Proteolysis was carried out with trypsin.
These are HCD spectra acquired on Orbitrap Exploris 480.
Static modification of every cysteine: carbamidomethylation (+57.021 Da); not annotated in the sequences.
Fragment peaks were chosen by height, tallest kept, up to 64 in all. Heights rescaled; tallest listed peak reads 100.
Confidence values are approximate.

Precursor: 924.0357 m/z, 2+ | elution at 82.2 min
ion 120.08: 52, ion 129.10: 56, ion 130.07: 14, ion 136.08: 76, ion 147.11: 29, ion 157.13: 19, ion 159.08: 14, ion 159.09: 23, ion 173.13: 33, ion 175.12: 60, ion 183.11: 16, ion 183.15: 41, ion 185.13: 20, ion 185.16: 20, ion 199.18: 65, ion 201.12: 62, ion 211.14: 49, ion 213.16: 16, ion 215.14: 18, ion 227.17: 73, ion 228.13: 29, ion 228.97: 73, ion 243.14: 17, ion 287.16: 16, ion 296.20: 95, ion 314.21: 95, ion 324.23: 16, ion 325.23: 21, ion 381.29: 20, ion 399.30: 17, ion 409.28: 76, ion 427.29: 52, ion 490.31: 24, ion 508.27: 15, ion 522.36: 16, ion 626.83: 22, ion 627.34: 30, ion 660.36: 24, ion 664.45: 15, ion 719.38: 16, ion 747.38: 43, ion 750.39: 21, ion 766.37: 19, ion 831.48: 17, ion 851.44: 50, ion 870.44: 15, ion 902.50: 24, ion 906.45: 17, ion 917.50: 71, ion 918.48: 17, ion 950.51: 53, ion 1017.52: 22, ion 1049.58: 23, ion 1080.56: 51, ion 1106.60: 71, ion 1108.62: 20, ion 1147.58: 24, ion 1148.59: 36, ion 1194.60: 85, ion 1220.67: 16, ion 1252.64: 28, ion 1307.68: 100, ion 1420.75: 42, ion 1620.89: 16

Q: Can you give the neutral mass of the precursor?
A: Applying (m/z − 1.00728) × 2 yields 1846.057 Da.

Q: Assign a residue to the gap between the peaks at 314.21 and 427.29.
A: Observed 113.08, residue mass 113.08, matched to leucine or isoleucine (L/I).

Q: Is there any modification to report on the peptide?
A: No.

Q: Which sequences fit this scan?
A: LLSLIINYGLSGEDIVK, probability 0.90

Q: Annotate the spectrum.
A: 129.10 [y1-H2O]; 136.08 [immonium Y]; 147.11 [y1]; 173.13 [int. LS-CO]; 183.11 [int. LS-H2O]; 185.16 [int. IV-CO]; 199.18 [a2]; 201.12 [int. LS]; 213.16 [int. IV]; 227.17 [b2]; 228.13 [int. IN]; 296.20 [b3-H2O]; 314.21 [b3]; 399.30 [a4]; 409.28 [b4-H2O]; 427.29 [b4]; 522.36 [b5-H2O]; 660.36 [y6]; 747.38 [y7]; 917.50 [y9]; 1080.56 [y10]; 1194.60 [y11]; 1307.68 [y12]; 1420.75 [y13]; 1620.89 [y15]

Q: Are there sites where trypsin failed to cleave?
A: It has none.

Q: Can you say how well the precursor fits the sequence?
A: The error is +6.3 ppm, given a calculated m/z of 924.0299.